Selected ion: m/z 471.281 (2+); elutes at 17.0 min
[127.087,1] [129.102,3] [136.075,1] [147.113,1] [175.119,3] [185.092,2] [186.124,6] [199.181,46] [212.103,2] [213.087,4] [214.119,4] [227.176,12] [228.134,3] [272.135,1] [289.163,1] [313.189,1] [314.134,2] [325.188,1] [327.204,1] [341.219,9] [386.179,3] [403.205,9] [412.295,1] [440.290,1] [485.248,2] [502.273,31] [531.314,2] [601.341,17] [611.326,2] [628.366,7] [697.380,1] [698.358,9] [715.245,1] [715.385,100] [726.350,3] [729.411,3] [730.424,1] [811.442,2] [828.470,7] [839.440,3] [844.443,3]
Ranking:
1) LINVVNNR | 99%
Modified residues: none
Formula: C40H72N14O12
Calculated mass: 940.5454 Da
Explained intensity: 86%
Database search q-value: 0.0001
Measured neutral mass: 940.547 Da
Order not shown by the fragments: none
Peak annotations:
y1 175.119
y2 289.163
y3 403.205
y4 502.273
y5 601.341
y6 715.385
y7 828.470
b2 227.176
b3 341.219
b4 440.290
y2-NH3 272.135
y3-NH3 386.179
y4-NH3 485.248
y6-NH3 698.358
y7-NH3 811.442
a2 199.181
a4 412.295
internal NV-CO 186.124
internal NV 214.119
internal IN 228.134
internal NVV 313.189
internal INV 327.204

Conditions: Source species: Akkermansia muciniphila ATCC BAA-835. Sample details: strain: MucT (ATCC BAA-835); material: cells; medium: basal medium; treatment: vehicle control; time: 12 h. Protease for the digest: trypsin. Acquired on Orbitrap Exploris 480 with HCD.